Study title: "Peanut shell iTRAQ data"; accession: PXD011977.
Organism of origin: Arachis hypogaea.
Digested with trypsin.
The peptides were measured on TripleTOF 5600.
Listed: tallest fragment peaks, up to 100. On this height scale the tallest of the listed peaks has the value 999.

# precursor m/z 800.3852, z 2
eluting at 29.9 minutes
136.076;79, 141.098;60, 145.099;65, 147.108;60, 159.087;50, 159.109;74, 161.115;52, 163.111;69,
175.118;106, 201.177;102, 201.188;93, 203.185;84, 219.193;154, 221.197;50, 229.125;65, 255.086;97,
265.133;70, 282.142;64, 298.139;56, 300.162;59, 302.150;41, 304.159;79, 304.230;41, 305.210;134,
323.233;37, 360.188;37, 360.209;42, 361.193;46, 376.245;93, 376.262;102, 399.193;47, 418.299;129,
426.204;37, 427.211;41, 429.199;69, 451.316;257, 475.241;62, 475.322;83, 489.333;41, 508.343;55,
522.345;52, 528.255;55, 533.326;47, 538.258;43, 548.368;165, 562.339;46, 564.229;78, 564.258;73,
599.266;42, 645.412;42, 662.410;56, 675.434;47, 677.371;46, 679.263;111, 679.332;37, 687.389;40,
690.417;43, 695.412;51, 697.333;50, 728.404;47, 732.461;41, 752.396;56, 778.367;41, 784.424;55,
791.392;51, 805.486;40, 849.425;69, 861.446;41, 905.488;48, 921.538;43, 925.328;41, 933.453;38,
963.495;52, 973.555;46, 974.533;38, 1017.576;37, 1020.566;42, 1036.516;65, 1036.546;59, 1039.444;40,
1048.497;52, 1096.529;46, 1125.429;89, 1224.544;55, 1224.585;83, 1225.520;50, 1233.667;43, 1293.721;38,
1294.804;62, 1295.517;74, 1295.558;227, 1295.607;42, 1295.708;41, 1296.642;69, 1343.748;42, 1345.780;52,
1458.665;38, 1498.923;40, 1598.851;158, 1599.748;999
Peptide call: [iTRAQ8plex]-AVSLMDDMEER
Est. probability: 90%
Other candidates: none
Mods: an iTRAQ 8-plex tag on the N-terminus; Elemental formula: C58[13C]7H110N17[15N]O24S2; Theoretical neutral mass: 1598.7587 Da; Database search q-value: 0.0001; Neutral mass: 1598.756 Da; Order not shown by the fragments: M5-D6, M8-E9
Peak labels:
- 175.118: y1
- 304.159: y2
- 305.210: tag ion
- 376.245: b1
- 475.322: b2
- 562.339: b3
- 564.229: y4
- 675.434: b4
- 679.263: y5
- 791.392: prec-H2O²⁺
- 925.328: y7
- 1036.516: b7
- 1125.429: y9
- 1224.544: y10
- 1599.748: prec